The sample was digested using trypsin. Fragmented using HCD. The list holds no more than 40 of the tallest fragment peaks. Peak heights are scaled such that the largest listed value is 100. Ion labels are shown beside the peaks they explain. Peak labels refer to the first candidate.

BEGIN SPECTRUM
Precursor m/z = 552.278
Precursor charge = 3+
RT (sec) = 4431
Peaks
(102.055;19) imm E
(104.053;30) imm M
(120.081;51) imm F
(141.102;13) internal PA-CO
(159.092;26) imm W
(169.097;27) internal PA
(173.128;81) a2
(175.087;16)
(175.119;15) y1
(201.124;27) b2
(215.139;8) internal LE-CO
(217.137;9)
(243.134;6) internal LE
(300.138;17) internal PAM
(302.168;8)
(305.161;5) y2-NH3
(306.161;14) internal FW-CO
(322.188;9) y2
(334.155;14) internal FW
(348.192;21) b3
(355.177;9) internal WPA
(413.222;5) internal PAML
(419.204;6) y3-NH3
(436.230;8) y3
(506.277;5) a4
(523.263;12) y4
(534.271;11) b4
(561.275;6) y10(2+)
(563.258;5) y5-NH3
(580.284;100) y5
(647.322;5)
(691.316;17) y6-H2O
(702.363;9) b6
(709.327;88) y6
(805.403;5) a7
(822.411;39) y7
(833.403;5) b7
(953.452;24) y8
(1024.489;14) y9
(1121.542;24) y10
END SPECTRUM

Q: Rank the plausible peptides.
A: SLFWPAMLEGSNFR (90%)

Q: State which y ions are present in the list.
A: y1, y2, y3, y4, y5, y6, y7, y8, y9 and y10.